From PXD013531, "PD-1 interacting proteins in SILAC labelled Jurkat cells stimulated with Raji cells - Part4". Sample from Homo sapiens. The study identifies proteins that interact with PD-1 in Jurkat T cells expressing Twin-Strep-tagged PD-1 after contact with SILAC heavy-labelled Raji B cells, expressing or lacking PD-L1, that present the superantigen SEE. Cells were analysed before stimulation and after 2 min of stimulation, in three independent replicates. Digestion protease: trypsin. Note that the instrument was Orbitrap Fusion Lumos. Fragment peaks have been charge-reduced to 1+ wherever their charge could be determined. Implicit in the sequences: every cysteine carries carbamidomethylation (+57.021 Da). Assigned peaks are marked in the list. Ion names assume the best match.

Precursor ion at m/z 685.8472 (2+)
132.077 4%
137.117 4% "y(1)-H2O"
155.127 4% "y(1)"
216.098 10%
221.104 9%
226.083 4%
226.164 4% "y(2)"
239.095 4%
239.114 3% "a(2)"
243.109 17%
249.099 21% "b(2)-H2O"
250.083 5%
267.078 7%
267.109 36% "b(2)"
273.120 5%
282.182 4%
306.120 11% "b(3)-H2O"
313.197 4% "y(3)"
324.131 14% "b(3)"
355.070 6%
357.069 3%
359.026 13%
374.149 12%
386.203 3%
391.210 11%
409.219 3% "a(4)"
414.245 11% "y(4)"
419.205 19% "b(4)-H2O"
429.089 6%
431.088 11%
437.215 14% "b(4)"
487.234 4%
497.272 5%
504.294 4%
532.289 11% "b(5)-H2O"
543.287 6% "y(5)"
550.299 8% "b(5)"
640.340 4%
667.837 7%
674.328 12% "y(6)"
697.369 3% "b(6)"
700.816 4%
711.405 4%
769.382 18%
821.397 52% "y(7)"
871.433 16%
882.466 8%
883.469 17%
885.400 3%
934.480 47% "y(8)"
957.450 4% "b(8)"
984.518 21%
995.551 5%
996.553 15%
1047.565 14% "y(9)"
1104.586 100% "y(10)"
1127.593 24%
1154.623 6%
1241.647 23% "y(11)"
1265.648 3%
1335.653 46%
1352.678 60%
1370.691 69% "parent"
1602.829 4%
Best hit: EHGLIFMETSAK[Label:13C(6)15N(2)]
Posterior probability: 99%
Modified residues: a heavy SILAC label on K12; Calculated monoisotopic mass: 1369.6791 Da; Mass error: +0.5 ppm; Share of listed intensity explained: 55%; Measured neutral mass: 1369.680 Da; Residues whose order the peaks leave open: none